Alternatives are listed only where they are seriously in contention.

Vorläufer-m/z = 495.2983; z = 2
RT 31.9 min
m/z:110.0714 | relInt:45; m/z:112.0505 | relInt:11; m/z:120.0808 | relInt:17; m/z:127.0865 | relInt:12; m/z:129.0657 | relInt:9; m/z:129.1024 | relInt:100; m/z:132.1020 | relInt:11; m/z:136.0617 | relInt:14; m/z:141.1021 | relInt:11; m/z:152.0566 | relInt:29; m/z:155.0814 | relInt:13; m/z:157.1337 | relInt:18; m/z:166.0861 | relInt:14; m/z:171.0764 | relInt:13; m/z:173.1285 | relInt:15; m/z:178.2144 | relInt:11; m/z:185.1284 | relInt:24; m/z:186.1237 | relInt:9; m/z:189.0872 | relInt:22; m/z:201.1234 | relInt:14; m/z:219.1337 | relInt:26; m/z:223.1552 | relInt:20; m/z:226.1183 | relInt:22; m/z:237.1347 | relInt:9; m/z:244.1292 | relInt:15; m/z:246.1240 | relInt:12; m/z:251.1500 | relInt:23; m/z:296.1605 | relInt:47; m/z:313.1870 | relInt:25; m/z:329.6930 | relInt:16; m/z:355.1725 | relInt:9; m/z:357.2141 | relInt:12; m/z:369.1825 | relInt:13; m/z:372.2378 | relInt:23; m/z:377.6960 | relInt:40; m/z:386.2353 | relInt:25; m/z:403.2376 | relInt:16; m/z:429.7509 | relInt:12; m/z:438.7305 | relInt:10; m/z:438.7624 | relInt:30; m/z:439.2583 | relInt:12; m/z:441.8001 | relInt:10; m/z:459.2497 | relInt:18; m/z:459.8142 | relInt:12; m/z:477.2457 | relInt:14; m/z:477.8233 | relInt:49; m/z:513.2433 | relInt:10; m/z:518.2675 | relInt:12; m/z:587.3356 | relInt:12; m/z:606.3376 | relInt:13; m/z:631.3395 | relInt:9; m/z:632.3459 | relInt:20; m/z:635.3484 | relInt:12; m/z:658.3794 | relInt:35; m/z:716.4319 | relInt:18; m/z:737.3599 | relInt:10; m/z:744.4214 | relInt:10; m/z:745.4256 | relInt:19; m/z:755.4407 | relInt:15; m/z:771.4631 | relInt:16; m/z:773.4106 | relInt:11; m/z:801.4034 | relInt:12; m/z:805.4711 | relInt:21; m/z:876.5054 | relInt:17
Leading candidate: IAAKHHISI
ID confidence: confident
PTMs: none | Formula: C45H76N14O11 | Theoretical neutral mass: 988.5818 Da | Share of listed intensity explained: 26% | Cleavages seen: 6 of 8 | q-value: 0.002 | Species: Homo sapiens | Neutral mass: 988.582 Da
Identified fragments:
* 132.1020 = y1
* 219.1337 = y2
* 606.3376 = y5
* 805.4711 = y7
* 403.2376 = y7(2+)
* 876.5054 = y8
* 185.1284 = b2
* 658.3794 = b6
* 329.6930 = b6(2+)
* 771.4631 = b7
* 386.2353 = b7(2+)
* 429.7509 = b8(2+)
* 201.1234 = y2-H2O
* 157.1337 = a2
* 110.0714 = imm H

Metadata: The sample comes from Homo sapiens. Was there a digestion step? No, the peptides were measured without protease treatment. Fragmentation by HCD; spectra measured on Orbitrap Fusion Lumos.